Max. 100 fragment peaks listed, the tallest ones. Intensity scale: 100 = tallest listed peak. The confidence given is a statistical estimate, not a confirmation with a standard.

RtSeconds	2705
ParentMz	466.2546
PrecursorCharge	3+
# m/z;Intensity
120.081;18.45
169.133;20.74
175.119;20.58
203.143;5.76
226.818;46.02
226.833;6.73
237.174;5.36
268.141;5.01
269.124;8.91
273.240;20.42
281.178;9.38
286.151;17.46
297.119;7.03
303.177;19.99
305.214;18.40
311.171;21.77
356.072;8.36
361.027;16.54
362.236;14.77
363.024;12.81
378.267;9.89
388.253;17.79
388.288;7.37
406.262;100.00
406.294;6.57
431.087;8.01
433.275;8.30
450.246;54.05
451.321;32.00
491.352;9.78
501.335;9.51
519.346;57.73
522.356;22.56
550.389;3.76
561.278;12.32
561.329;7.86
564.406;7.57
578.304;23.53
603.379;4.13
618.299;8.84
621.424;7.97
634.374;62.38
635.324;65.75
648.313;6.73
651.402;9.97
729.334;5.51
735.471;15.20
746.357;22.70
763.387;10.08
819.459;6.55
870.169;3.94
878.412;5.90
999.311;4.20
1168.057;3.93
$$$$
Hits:
* [TMTpro]-TLDQGQFQR, 99%
Formula: C54[13C]7H98N16[15N]2O19 | Precursor mass error: -0.8 ppm | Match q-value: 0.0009 | Source protein: PhoH-like ATPase (phoH, Q6MPT0) | Residues: 281-289 | Taxon: Bdellovibrio bacteriovorus | Observed mass: 1395.742 Da
Assigned peaks: immonium F 120.081, y1 175.119, y2-NH3 286.151, y2 303.177, intact tag 305.214, a1 378.267, b1 406.262, y3 450.246, a2 491.352, b2-H2O 501.335, b2 519.346, y4-NH3 561.278, y4 578.304, y5-NH3 618.299, b3 634.374, y5 635.324, y6-NH3 746.357, y6 763.387, b5 819.459, y7 878.412

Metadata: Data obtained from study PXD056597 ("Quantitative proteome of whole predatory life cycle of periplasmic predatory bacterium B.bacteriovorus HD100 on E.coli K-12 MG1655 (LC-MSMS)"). The sample was taken from Bdellovibrio bacteriovorus HD100. Experimental condition: strain: HD100 and K-12 MG1655; material: cell pellet; genotype: wild type; medium: Ca/HEPES buffer. Enzymatic digestion was performed using trypsin. The instrument used was Orbitrap Fusion Lumos.